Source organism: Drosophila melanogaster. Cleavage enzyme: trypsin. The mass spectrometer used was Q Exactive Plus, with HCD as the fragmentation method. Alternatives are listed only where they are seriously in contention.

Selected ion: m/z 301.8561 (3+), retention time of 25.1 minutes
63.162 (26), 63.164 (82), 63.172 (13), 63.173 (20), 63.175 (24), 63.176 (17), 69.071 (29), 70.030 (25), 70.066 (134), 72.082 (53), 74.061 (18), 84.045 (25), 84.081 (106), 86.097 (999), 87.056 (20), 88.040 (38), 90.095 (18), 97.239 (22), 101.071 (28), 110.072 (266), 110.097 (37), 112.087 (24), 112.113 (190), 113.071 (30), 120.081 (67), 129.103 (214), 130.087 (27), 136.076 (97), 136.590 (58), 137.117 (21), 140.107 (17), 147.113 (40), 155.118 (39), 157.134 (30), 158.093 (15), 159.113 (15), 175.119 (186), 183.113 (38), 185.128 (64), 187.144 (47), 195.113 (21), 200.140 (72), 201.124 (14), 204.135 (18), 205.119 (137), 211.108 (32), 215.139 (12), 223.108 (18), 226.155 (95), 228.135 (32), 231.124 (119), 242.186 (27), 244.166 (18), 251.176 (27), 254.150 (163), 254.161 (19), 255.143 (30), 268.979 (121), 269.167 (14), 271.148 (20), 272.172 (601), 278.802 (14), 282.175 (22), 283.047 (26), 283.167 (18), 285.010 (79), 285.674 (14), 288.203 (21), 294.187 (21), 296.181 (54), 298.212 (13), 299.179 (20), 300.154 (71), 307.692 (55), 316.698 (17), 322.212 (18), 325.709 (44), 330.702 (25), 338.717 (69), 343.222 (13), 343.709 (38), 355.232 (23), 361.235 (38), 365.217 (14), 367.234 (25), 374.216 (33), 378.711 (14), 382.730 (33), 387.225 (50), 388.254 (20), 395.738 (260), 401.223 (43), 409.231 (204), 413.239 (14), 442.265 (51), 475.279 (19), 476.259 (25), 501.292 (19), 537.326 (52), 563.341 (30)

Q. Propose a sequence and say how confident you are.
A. [Delta:H(2)C(2)]-LNLKHPR
Probability correct: 0.85
Other candidates: none

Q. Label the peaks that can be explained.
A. y1 (175.119), y2 (272.172), y2^2+ (136.590), y3 (409.231), y3^2+ (205.119), y4 (537.326), y4^2+ (269.167), y5^2+ (325.709), y6^2+ (382.730), b1 (140.107), b2 (254.150), b3 (367.234), b5^2+ (316.698), y1-NH3 (158.093), y2-H2O (254.161), y2-NH3 (255.143), y6-NH3^2+ (374.216), b5-H2O^2+ (307.692), a1 (112.113), a2 (226.155), precursor-NH3^3+ (296.181), internal-NL-CO (200.140), internal-NL (228.135), internal-LK (242.186), imm P (70.066), imm K-NH3 (84.081), imm L/I (86.097), imm N (87.056), imm H (110.072), imm R-NH3 (112.087)

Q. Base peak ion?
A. m/z 86.097 is labelled imm L/I, which refers to the immonium ion of leucine or isoleucine.

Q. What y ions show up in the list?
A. y1, y2, y3, y4, y5 and y6.

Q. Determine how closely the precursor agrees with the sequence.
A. Calculated m/z 301.8556 implies an error of +1.6 ppm.

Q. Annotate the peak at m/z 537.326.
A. m/z 537.326 is labelled y4, which refers to the last 4 residues (KHPR), charge 1+.